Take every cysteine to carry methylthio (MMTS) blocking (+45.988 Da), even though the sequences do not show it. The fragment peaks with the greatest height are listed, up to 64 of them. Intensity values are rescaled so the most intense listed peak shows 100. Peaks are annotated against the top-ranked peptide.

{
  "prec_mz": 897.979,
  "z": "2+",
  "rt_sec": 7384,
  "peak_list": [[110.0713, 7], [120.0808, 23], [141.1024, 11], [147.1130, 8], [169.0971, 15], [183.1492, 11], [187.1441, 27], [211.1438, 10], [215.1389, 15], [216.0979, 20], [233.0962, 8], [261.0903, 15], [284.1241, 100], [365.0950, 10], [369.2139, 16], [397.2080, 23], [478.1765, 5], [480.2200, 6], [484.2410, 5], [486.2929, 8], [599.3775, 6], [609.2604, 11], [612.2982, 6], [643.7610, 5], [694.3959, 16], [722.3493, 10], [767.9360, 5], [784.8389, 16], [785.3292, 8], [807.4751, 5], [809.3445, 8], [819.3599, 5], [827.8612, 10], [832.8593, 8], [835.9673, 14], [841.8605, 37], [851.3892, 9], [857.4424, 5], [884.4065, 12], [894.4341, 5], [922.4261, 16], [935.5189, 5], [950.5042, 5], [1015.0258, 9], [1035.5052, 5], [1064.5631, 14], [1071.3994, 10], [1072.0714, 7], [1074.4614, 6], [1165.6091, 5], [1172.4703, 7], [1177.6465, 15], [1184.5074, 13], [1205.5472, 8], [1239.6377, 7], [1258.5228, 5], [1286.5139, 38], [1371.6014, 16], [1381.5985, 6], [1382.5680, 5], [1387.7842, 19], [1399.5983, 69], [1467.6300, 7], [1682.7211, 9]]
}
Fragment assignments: y1 147.1130; y8 935.5189; y9 1064.5631; y10 1177.6465; y12 1387.7842; y12++ 694.3959; y13++ 767.9360; b2 261.0903; a2 233.0962; Imm-F 120.0808
Best hit: EMFPIIEQYGDILVK - secure
Mods: none
Explained intensity: 15%
Backbone bonds with an ion: 6 of 14
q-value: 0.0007

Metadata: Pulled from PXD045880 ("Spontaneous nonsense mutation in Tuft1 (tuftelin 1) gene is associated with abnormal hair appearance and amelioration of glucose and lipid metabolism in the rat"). This one is from Rattus norvegicus. Sample conditions: strain: BXH6 recombinant inbred; material: liver; genotype: Tuft1 nonsense mutant. Digestion: trypsin. Tandem mass spectra were obtained on Orbitrap Exploris 480 by means of HCD fragmentation.